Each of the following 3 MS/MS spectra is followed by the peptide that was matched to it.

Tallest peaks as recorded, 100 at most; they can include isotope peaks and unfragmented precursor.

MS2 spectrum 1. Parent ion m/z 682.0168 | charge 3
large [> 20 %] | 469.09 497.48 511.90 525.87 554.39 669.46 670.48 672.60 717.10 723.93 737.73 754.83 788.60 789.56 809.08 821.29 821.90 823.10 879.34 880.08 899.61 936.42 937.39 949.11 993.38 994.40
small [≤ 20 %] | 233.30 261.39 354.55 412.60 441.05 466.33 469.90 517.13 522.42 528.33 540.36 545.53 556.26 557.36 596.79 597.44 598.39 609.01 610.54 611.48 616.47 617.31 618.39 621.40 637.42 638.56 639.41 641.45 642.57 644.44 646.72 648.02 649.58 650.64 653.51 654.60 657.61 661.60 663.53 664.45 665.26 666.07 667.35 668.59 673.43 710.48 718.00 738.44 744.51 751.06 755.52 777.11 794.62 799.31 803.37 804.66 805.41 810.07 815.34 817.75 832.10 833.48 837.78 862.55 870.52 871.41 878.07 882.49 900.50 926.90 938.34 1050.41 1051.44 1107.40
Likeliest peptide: HAVTM(ox)LPGGGIGPELMGYVK at M+1 (0.98)
Modified residues: oxidation on M5; Organism: Bemisia tabaci
Assignments:
mz,ion
466.33,y4
469.09,b10++
497.48,y9++
525.87,b11++
554.39,b12++
556.26,b5
597.44,y5
598.39,y5 isotope
639.41,y13++
667.35,b14++
669.46,b6
670.48,b6 isotope
723.93,b15++
744.51,y15++
805.41,b8-H2O
809.08,b17-H2O++ or y16-H2O++
817.75,y16++ or b17++
899.61,b18++
936.42,y8
937.39,b10
938.34,b10 isotope
949.11,b19++
993.38,y9
994.40,y9 isotope
1050.41,b11
1051.44,b11 isotope
1107.40,b12

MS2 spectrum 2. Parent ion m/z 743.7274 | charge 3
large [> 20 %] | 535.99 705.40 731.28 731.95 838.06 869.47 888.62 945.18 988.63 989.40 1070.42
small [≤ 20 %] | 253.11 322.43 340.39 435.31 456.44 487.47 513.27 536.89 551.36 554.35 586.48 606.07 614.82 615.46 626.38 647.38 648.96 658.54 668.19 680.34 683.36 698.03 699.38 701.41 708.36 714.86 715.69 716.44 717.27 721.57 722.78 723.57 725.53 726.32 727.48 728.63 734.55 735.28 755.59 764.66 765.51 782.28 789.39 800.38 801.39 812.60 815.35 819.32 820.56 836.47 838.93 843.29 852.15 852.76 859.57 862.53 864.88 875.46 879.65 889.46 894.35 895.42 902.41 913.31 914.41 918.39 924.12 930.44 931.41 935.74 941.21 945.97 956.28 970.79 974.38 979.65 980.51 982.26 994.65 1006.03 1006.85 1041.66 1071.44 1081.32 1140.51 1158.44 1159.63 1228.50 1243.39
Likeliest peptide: DHSLTFVISGTPASVNDAIRK at M+1 (0.99)
Modified residues: none; Organism: Bemisia tabaci
Assignments:
mz,ion
253.11,b2
535.99,y10++
554.35,b5
586.48,y11++
614.82,y12++
658.54,y13++
701.41,b6
705.40,y20+++
714.86,y14++
716.44,y6
764.66,y15++
800.38,b7
801.39,b7 isotope
815.35,y7
838.06,y16++
888.62,y17++
902.41,y8
945.18,y18++
979.65,y19-H2O++
988.63,y19++
1041.66,b20++
1070.42,y10
1071.44,y10 isotope
1158.44,b11
1159.63,b11 isotope

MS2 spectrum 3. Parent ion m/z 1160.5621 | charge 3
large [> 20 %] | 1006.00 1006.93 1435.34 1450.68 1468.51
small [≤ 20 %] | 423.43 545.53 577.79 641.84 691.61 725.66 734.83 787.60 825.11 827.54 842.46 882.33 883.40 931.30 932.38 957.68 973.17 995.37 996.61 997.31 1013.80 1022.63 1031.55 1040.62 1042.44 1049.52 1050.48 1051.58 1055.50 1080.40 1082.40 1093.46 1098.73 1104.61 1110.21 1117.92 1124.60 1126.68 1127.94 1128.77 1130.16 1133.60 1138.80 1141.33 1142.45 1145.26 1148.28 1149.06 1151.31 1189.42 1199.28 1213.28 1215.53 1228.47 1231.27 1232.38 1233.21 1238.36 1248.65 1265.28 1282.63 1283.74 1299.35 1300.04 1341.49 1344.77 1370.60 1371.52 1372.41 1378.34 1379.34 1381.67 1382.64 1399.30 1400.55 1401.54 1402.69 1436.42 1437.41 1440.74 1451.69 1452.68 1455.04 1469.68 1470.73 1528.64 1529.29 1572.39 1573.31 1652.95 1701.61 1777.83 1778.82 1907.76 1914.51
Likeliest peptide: KIFRPNVSIVQVSPPDEHGFC(mmts)SLGTSVDC(mmts)VR at M+1 (0.95)
Modified residues: methylthio (MMTS) blocking on C21 and methylthio (MMTS) blocking on C29; Organism: Bemisia tabaci
Assignments:
mz,ion
734.83,b13++
825.11,y7
882.33,y8
883.40,y8 isotope
995.37,y9
1006.00,y18++
1022.63,b18++
1040.62,y19-H2O++ or y19-NH3++
1049.52,y19++
1055.50,b9
1082.40,y10
1098.73,y20++
1124.60,b20++
1199.28,b21++
1213.28,y11-H2O
1231.27,y11
1232.38,y11 isotope
1282.63,b11
1283.74,b11 isotope
1381.67,b12
1382.64,b12 isotope
1435.34,y13
1436.42,y13 isotope
1450.68,b13-H2O
1451.69,b13-H2O isotope
1468.51,b13
1469.68,b13 isotope
1528.64,b28++
1572.39,y14
1573.31,y14 isotope
1701.61,y15
1777.83,b16
1778.82,b16 isotope

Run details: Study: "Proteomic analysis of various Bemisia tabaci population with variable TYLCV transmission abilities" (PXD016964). The biological source of the sample is Bemisia tabaci. Conditions of this sample: material: whole adult insects; medium: cotton seedlings. The proteins were cleaved with trypsin. Measured on LTQ Orbitrap Velos. MS2 resolution: low (0.5 m/z tolerance).